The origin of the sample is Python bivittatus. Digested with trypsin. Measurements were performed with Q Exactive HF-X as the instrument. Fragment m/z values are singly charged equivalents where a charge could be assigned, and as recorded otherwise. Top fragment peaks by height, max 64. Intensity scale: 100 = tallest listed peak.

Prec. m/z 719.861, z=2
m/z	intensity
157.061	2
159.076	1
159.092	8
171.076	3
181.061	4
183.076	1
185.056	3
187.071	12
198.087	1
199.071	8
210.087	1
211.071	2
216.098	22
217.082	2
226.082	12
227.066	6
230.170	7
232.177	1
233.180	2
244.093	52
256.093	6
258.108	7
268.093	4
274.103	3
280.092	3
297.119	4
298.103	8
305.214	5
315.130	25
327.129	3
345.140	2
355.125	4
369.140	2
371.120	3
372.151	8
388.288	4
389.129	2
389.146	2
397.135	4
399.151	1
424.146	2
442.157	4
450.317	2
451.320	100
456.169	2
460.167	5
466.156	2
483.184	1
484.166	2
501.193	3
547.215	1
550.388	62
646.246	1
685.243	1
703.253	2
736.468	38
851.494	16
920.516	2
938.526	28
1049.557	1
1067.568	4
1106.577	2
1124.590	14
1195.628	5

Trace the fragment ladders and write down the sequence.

For the precursor at m/z 719.861 in charge state 2+, the neutral mass is 1437.707 Da.

The y series goes from the C-terminus, and its starting value is water plus a proton (19.018):
y1 451.320: +432.302 = K(+304.21)
y2 550.388: +99.068 = V
y3 736.468: +186.080 = W
y4 851.494: +115.026 = D
y5 938.526: +87.032 = S
y6 1067.568: +129.042 = E
y7 1124.590: +57.022 = G
y8 1195.628: +71.038 = A
MH+ minus the last y ion: 243.09 = possibly D + Q, or E + N, or G + W

Starting from a proton (1.007), the b series reads from the N-terminus:
b2 244.093: +243.086 = possibly D + Q, or E + N, or G + W
b3 315.130: +71.037 = A
b4 372.151: +57.021 = G
b5 501.193: +129.042 = E
b7 703.253: +202.060 = possibly A + M, or D + S
(MH+ - H2O) less the final b ion: 717.45 = a gap (residues unknown)

Reading, N- to C-terminus: <gap 243.086>AGESDWVK(tmtpro) (unresolved stretches are given as masses).

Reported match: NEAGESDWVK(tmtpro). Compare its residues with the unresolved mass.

NE weighs 243.086, for the gap of 243.086.
Its calculated mass is 1437.706 Da, and the precursor gives 1437.707.

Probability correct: 99%
Matched peaks: int(GE-CO) (159.08), W immonium (159.09), int(GE) (187.07), int(ES-H2O) (199.07), a2 (216.10), int(ES) (217.08), b2-H2O (226.08), b2-NH3 (227.07), b2 (244.09), int(GES-H2O) (256.09), int(EAG) (258.11), int(GES) (274.10), b3-H2O (297.12), b3-NH3 (298.10), cleaved tag (305.21), b3 (315.13), int(AGES) (345.14), b4-NH3 (355.13), b4 (372.15), int(GESD) (389.13), int(SDW) (389.15), y1 (451.32), b5-H2O (483.18), b5-NH3 (484.17), b5 (501.19), y2 (550.39), b7-H2O (685.24), b7 (703.25), y3 (736.47), y4 (851.49), y5-H2O (920.52), y5 (938.53), y6-H2O (1049.56), y6 (1067.57), y7-H2O (1106.58), y7 (1124.59), y8 (1195.63)